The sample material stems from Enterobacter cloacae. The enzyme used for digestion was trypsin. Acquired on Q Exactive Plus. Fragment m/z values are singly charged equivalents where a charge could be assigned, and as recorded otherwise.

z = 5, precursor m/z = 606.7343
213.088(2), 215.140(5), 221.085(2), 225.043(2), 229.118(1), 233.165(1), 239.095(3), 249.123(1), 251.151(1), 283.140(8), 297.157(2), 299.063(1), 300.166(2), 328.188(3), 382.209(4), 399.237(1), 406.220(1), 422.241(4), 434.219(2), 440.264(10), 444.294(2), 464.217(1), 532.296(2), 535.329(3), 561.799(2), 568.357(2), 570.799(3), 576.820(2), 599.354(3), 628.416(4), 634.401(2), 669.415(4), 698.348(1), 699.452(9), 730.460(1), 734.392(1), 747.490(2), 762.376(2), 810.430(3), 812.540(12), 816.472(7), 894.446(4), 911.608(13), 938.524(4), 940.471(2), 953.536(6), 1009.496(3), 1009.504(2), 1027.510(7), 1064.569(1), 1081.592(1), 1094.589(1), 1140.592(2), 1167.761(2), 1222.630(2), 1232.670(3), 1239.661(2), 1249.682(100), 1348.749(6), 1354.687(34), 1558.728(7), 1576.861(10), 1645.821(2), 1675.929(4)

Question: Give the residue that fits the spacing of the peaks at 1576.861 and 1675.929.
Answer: Spacing 99.068 -> valine (V), residue mass 99.068.

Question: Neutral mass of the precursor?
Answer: First m/z − 1.00728, then × 5: 3028.635 Da.

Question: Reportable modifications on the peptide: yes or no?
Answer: Modifications to report: none.

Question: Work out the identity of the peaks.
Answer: 1249.682 (y11), 1576.861 (y14), 440.264 (y4), 816.472 (y7), 1348.749 (y12), 953.536 (y8), 215.140 (b2), 669.415 (y6), 1675.929 (y15), 938.524 (y17^2+), 1232.670 (y11-NH3), 328.188 (LVD internal), 300.166 (NKG internal), 297.157 (PAQ internal), 1222.630 (b23-H2O^2+), 568.357 (y5), 532.296 (y9-H2O^2+), 434.219 (PAQH internal), 576.820 (y10^2+), 249.123 (FT internal), 229.118 (DL internal), 399.237 (b8^2+), 1064.569 (y9-NH3), 1081.592 (y9)

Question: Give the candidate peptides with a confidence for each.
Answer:
#1 TLPSVNKGDELSLVDLVPAQHFTKPPAR - high